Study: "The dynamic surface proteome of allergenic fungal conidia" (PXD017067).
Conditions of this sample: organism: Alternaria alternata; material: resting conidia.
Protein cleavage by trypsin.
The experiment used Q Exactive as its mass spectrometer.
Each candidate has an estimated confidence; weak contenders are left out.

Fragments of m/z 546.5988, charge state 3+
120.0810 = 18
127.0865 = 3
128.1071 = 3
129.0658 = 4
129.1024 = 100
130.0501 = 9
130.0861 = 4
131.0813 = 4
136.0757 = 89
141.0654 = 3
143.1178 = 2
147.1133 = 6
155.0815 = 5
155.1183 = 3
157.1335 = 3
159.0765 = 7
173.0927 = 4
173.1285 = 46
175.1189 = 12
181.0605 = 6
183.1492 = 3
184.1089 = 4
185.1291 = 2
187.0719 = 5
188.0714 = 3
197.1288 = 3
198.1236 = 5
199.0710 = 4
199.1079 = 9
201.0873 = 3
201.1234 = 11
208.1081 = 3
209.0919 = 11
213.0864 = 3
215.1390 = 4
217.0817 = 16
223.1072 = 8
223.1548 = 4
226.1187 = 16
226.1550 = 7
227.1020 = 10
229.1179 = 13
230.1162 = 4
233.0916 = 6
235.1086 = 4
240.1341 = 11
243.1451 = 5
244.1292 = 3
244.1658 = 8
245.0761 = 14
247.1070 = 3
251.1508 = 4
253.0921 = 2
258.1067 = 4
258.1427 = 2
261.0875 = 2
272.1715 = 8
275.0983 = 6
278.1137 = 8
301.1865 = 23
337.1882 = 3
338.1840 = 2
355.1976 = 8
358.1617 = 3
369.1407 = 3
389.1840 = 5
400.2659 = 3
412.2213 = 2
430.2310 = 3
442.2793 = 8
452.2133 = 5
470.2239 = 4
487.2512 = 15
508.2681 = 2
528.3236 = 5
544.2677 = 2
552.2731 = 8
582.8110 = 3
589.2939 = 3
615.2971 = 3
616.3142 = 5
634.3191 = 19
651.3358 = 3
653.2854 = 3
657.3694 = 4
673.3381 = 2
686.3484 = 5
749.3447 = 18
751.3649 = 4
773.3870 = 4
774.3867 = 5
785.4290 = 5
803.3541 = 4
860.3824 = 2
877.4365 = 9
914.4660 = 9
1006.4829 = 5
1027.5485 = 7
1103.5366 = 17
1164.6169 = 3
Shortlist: {"[+42.0106]-SYNKPEKDFGEGPK": "very strong, 99%"}
Formula: C73H108N18O25 | Theoretical neutral mass: 1636.7733 Da | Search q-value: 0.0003 | Observed mass: 1636.775 Da
Ions assigned: {"immonium F": 120.0810, "y1-18": 129.1024, "b1": 130.0501, "y1-17": 130.0861, "immonium Y": 136.0757, "y1": 147.1133, "y2-18": 226.1550, "y5(2+)": 244.1292, "y2": 244.1658, "b2-18": 275.0983, "y3": 301.1865, "internal KPE-18": 337.1882, "internal KPE": 355.1976, "y4-18": 412.2213, "y4": 430.2310, "y5-17": 470.2239, "y5": 487.2512, "y10(2+)": 552.2731, "y11(2+)": 616.3142, "y6": 634.3191, "y12(2+)": 673.3381, "y7": 749.3447, "y8": 877.4365, "y9": 1006.4829, "y10": 1103.5366}